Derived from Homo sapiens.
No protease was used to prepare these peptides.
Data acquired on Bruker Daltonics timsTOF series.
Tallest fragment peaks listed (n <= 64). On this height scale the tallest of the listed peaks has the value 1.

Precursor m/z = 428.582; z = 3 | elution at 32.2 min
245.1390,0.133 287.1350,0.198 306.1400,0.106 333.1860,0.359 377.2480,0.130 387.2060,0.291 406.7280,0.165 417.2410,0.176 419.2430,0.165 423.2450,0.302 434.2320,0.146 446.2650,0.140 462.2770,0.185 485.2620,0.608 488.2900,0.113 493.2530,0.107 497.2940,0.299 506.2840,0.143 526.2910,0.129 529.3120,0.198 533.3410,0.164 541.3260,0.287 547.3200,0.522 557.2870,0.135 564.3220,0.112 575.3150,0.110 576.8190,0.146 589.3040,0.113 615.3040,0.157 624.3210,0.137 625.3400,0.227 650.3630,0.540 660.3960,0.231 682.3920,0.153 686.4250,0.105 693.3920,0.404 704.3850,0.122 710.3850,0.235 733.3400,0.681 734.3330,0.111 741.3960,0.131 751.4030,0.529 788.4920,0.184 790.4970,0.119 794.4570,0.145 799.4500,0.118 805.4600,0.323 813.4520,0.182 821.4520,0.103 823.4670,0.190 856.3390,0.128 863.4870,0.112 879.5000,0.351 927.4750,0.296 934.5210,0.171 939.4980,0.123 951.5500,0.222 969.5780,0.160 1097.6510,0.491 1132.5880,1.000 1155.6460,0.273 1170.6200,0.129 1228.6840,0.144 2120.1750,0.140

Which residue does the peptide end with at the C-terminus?
Tryptophan, symbol W.

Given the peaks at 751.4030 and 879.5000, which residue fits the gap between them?
Spacing 128.0970 -> lysine (K), residue mass 128.0950.

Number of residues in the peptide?
Residue count: 10.

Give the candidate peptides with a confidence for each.
KYLKTGFLKW
ID confidence: confident
Close rivals: none

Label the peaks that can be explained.
ion	m/z
y5	650.36
y6	751.40
y2	333.19
y7	879.50
y9	1155.65
b8	951.55
b8-NH3	934.52
b4	533.34
int KTGF	434.23
int YLKT	506.28
y3	446.27
a3	377.25
y8-NH3^2	488.29
int TGF	306.14
b7-NH3	821.45

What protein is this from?
Gamma-soluble NSF attachment protein (NAPG, Q99747), residues 18 to 27.